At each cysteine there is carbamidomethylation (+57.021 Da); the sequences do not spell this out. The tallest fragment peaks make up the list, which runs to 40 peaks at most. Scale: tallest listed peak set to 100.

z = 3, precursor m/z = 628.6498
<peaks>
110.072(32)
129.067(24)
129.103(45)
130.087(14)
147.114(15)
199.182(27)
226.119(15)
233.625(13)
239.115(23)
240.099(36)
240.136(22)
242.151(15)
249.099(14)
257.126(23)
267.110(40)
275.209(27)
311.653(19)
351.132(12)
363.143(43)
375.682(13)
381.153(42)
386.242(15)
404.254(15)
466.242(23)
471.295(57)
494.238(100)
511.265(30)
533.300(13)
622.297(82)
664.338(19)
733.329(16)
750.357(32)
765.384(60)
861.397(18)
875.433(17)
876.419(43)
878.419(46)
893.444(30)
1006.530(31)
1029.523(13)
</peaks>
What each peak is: H immonium = 110.07 | y1-H2O+ = 129.10 | y1-NH3+ = 130.09 | y1+ = 147.11 | a2+ = 239.12 | int. IQ = 242.15 | b2-H2O+ = 249.10 | int. QQ = 257.13 | b2+ = 267.11 | y2+ = 275.21 | b5++ = 311.65 | b3-H2O+ = 363.14 | b6++ = 375.68 | b3+ = 381.15 | y3-H2O+ = 386.24 | y3+ = 404.25 | a4+ = 466.24 | b4+ = 494.24 | y4+ = 533.30 | b5+ = 622.30 | y5+ = 664.34 | b6-NH3+ = 733.33 | b6+ = 750.36 | y6+ = 765.38 | b7-NH3+ = 861.40 | y7-H2O+ = 875.43 | y7-NH3+ = 876.42 | b7+ = 878.42 | y7+ = 893.44 | y8+ = 1006.53
Putative IDs:
  HENIQQQLQTMEEKK (almost certain)
PTMs: none; Precursor error: +3.6 ppm; Cleavages seen: 13 of 14; Source protein: Intraflagellar transport protein 81 homolog (IFT81, Q8WYA0); Position in protein: 439-453; Observed mass: 1882.928 Da; Order taken from the database: H1-E2

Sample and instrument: Source organism: Homo sapiens. Cleavage enzyme: trypsin. Fragmentation = HCD.